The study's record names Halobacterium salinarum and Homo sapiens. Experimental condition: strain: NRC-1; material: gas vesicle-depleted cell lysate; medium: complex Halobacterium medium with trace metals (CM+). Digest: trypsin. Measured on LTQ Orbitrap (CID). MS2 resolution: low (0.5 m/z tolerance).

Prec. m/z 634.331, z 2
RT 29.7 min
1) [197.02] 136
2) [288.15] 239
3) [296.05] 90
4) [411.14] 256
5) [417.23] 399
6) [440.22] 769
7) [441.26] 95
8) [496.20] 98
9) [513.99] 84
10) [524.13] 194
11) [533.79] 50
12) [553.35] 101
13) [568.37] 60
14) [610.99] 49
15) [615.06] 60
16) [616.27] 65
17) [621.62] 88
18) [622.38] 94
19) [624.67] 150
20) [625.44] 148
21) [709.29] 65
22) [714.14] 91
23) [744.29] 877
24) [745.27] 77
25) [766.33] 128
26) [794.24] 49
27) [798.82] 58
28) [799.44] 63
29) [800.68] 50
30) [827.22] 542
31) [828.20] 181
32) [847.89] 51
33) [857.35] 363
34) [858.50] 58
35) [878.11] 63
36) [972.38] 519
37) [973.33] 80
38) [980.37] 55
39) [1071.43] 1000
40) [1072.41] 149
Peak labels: y2 +LR (288.15) | y3 +E (417.23) | y6 +DPD (744.29) | y7 +I (857.35) | y8 +D (972.38) | y9 +V (1071.43) | b2 +PV (197.02) | b3 +V (296.05) | b4 +D (411.14) | b5 +I (524.13) | b9 (980.37) | a5 (496.20) | y6+i (745.27) | y7+i (858.50) | y8+i (973.33) | y9+i (1072.41)
Ranked matches:
1) PVVDIDPDELR (0.99)
Elemental formula: C55H90N14O20
Theoretical neutral mass: 1266.6456 Da
Explained intensity: 59%
Cleavages seen: 6 of 10
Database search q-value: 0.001
From protein: Phenylalanine--tRNA ligase beta subunit (pheT, Q9HMK3)
Measured neutral mass: 1266.647 Da
Order not shown by the fragments: P1-V2, D6-D8, L10-R11